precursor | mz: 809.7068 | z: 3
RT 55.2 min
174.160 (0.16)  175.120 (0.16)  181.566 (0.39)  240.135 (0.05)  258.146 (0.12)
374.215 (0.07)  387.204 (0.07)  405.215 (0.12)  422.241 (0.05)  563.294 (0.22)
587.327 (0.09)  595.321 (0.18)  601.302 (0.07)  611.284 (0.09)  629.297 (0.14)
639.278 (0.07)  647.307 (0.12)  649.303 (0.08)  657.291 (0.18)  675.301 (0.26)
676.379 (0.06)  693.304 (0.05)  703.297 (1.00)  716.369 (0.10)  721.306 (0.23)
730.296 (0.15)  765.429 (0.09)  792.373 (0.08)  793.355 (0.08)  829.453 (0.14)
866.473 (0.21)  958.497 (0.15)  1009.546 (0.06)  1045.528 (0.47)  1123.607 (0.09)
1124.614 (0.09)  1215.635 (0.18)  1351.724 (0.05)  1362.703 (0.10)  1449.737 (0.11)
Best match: AFM(ox)GDYLSC(cam)NESK(ac)TK(ac)GSYIR
P(correct): 40%
Other possibilities: another sequence or form, probability 60%
Observed mass: 2426.099 Da
Assigned peaks:
mz,ion
175.120,y1
374.215,y6-18^2+
595.321,y5
765.429,y6
866.473,y7
1123.607,y9
1124.614,y9 M+1

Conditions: Organism: Saccharomyces cerevisiae. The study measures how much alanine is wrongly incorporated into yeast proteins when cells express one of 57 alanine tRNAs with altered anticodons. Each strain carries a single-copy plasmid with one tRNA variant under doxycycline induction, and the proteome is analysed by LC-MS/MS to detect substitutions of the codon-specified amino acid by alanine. Sample details: material: cells; medium: medium lacking leucine and uracil. Cleavage enzyme: trypsin. Spectra were recorded on Orbitrap Eclipse using HCD fragmentation.